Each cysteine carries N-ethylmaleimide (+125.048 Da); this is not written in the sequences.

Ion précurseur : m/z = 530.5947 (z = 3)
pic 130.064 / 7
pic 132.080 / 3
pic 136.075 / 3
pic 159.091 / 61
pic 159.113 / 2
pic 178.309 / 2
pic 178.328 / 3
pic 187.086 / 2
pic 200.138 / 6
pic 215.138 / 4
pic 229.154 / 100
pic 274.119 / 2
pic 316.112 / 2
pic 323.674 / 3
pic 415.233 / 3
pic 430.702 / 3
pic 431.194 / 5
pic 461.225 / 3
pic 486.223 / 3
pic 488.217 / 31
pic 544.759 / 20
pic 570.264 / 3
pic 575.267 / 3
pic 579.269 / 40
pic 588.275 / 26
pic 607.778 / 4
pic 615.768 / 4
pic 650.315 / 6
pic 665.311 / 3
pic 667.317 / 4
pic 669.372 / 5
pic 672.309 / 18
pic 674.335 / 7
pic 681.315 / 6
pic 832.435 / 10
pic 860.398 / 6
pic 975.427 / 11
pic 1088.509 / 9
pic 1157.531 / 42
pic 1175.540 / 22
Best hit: SVHHNVGEDLSWPL, probability 99%
Formula: C71H104N20O22
Mass error: -0.7 ppm
Share of listed intensity explained: 84%
Cleavages seen: 8 of 13
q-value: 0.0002
Organism: Rhodotorula toruloides
Measured neutral mass: 1588.762 Da
Residues the ladder does not order: S1-H4, G7-E8, P13-L14
Peak annotations: 159.091 W immonium, 159.113 a2, 229.154 y2, 274.119 internal SW, 415.233 y3, 430.702 b8(2+), 461.225 b4, 488.217 b9(2+), 544.759 b10(2+), 575.267 b5, 579.269 b11-H2O(2+), 588.275 b11(2+), 672.309 b12-H2O(2+), 674.335 b6, 681.315 b12(2+), 860.398 b8, 975.427 b9, 1088.509 b10, 1157.531 b11-H2O, 1175.540 b11

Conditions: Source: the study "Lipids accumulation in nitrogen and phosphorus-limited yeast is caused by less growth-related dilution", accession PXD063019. Species listed for the study: Yarrowia lipolytica and Rhodotorula toruloides. Conditions of this sample: strain: IFO0880; material: cells; method: label-free data-dependent acquisition, Orbitrap Fusion Lumos. For digestion, trypsin was used. The method of fragmentation was HCD.